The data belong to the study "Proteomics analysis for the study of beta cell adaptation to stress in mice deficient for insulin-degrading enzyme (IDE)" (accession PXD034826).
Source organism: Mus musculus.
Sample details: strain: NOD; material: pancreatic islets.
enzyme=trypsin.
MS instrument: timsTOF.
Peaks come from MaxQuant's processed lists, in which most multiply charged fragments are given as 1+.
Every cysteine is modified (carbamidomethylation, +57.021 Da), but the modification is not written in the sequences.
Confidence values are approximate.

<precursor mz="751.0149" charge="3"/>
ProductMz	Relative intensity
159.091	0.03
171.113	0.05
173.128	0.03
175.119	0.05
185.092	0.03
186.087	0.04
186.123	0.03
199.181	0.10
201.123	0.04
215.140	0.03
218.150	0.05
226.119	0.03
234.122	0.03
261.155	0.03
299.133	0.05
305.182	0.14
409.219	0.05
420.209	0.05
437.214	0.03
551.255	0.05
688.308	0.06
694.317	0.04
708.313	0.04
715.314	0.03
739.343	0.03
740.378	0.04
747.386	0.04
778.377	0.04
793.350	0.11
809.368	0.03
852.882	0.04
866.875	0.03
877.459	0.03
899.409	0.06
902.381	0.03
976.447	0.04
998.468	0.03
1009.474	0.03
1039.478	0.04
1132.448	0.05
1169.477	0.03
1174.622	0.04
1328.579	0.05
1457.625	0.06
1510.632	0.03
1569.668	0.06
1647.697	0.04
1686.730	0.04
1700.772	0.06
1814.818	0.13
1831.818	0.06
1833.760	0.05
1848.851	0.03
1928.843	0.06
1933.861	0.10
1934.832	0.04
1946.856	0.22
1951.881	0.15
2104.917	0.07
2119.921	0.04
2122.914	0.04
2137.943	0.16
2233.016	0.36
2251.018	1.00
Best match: LGEHNINVLEGNEQFVDSAK plus a calcium ion in place of two protons (+37.947 Da), site not determined (probable)
From protein: Anionic trypsin-2 (Prss2, P07146)
What each peak is: 218.150 -> y2; 305.182 -> y3; 420.209 -> y4; 1700.772 -> y15; 1814.818 -> y16; 1951.881 -> y17; 976.447 -> y17^2+; 694.317 -> y18^3+; 2137.943 -> y19; 171.113 -> b2; 437.214 -> b4; 551.255 -> b5; 778.377 -> b7; 877.459 -> b8; 1328.579 -> b12; 1457.625 -> b13; 793.350 -> b14^2+; 866.875 -> b15^2+; 1831.818 -> b16; 1946.856 -> b17; 2104.917 -> b19; 201.123 -> y2-NH3; 1569.668 -> y14-H2O; 899.409 -> y16-NH3^2+; 1933.861 -> y17-H2O; 1934.832 -> y17-NH3; 2119.921 -> y19-H2O; 1928.843 -> b17-H2O; 409.219 -> a4; 2251.018 -> precursor